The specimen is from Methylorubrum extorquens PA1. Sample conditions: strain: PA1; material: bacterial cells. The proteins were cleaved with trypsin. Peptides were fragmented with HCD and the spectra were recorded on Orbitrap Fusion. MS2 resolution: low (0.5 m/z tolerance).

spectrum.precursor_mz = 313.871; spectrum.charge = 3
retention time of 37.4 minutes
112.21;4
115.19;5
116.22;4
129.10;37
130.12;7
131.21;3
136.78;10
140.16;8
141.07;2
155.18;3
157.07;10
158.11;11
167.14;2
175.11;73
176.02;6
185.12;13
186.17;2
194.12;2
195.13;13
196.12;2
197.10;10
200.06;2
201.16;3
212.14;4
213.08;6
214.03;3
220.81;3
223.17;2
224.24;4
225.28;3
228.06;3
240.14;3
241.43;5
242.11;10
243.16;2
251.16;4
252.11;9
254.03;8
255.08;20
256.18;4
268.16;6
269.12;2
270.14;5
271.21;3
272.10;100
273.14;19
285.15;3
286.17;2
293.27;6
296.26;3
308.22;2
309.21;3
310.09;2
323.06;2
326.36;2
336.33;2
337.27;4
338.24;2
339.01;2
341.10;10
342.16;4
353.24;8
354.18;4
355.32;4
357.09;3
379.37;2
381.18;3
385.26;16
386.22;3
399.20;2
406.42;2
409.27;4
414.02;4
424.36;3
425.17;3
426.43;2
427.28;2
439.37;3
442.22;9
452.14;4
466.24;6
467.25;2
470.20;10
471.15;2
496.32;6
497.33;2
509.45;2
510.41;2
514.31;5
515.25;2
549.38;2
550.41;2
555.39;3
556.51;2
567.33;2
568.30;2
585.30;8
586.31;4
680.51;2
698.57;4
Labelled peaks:
m/z 175.11: y1 +R
m/z 272.10: y2 +P
m/z 136.78: y2(2+)
m/z 385.26: y3 +L
m/z 514.31: y4 +E
m/z 585.30: y5 +A
m/z 242.11: b2 +LK
m/z 555.39: b5 +LAE
m/z 157.07: y1-18
m/z 158.11: y1-17
m/z 254.03: y2-18
m/z 255.08: y2-17
m/z 337.27: b3-18
m/z 386.22: y3+i
m/z 515.25: y4+i
m/z 556.51: b5+i
m/z 586.31: y5+i
Top hit: LKLAELPR
Match confidence: confident
Other possibilities: none
Chemical formula: C43H78N12O11
Theoretical neutral mass: 938.5913 Da
Matched intensity: 44%
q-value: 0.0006
Species: Methylorubrum extorquens